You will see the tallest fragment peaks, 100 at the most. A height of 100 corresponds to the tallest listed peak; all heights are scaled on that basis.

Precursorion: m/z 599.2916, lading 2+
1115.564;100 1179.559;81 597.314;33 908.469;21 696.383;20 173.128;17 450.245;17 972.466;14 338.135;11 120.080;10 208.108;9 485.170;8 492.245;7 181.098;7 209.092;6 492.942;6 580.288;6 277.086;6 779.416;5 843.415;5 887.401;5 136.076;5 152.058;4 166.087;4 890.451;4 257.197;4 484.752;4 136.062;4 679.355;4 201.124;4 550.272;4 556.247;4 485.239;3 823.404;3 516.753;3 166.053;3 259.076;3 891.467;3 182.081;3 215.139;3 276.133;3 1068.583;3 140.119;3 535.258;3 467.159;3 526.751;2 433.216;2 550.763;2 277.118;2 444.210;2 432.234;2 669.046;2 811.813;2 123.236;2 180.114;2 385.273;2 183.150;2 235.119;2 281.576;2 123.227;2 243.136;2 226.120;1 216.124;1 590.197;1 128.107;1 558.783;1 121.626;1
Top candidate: QPEM[+15.9949]VFRQF
ID confidence: confident, 99%
PTMs: oxidation on M4 | Theoretical neutral mass: 1196.5648 Da | Share of listed intensity explained: 39% | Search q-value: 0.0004 | Species: Homo sapiens | Observed mass: 1196.569 Da | Order taken from the database: R7-Q8
Matched peaks: F immonium at 120.080, y1 at 166.087, b2-H2O at 208.108, b2-NH3 at 209.092, b2 at 226.120, y2-H2O at 276.133, y2-NH3 at 277.118, b3-NH3 at 338.135, y3-H2O at 432.234, y3-NH3 at 433.216, b7-NH3²⁺ at 444.210, y3 at 450.245, b4-NH3 at 485.170, b8²⁺ at 516.753, y8-NH3²⁺ at 526.751, y8²⁺ at 535.258, y4-NH3 at 580.288, y4 at 597.314, y5-NH3 at 679.355, y5 at 696.383, y6-CH4SO at 779.416, y6 at 843.415, b7-NH3 at 887.401, y7-CH4SO at 908.469, y7 at 972.466

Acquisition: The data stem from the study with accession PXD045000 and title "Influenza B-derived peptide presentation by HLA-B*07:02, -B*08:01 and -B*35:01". The specimen is from Homo sapiens. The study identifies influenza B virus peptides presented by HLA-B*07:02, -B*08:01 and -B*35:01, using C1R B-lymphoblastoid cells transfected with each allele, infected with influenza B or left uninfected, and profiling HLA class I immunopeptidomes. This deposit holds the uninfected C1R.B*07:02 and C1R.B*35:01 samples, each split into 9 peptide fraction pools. Sample conditions: strain: C1R.B*35:01; material: B-lymphoblastoid cells; genotype: transfected with HLA-B*35:01; treatment: uninfected; extract: HLA class I peptides immunopurified with W6/32 antibody; fraction: pool 4. Undigested sample; no protease applied. Recorded on Q Exactive.